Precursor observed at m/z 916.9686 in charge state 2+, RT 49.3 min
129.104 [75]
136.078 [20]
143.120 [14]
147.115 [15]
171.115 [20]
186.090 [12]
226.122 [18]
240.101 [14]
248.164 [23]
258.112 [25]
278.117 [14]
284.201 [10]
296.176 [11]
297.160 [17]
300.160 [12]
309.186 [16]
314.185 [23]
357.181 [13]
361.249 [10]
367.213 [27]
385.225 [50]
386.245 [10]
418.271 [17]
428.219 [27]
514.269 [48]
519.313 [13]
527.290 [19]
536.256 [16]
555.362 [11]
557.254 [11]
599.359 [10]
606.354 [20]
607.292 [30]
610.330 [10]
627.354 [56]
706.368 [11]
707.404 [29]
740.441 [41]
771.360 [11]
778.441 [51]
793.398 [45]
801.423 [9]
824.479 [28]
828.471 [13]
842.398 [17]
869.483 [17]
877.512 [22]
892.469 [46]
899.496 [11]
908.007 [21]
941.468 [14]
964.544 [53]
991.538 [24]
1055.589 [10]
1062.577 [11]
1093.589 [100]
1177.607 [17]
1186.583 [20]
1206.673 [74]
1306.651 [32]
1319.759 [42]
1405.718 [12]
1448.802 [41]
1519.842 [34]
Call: AVEQVEDAVVSVANM(+15.99)QK (very strong, 99%)
Mods: oxidation on M15; Formula: C76H129N21O29S; Error: +13.1 ppm; Intensity explained: 31%; Stretches of unproven order: A1-V2, N14-Q16
Marked peaks:
mz,ion
129.104,y1-H2O
143.120,a2
147.115,y1
171.115,b2
300.160,b3
357.181,internal VEQ
428.219,b4
527.290,b5
536.256,y4
607.292,y5
706.368,y6
771.360,b7
793.398,y7
828.471,y8-CH4SO
842.398,b8
892.469,y8
941.468,b9
991.538,y9
1062.577,y10
1177.607,y11
1306.651,y12
1405.718,y13
Likely also present: ANKAELIESVATSTGLTK/2 at m/z 917.02, with b2 186.090, y2 248.164, b3 314.185, y3 361.249, b4 385.225, y4 418.271, b5 514.269, y6 606.354, b6 627.354, y7 707.404, b7 740.441, y8 778.441, b8 869.483, y9 877.512, y10 964.544, b10 1055.589, y11 1093.589, y12 1206.673, y13 1319.759, y14 1448.802, y15 1519.842

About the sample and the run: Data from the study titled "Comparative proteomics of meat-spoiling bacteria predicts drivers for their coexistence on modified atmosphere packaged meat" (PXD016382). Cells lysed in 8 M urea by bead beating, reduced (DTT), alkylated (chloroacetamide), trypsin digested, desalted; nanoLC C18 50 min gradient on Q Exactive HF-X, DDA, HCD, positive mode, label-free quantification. Conditions of this sample: material: bacterial cells; medium: meat simulation medium; time: exponential growth phase. The peptides come from proteins digested with trypsin. Fragmentation was carried out by HCD, with Q Exactive HF-X as the instrument.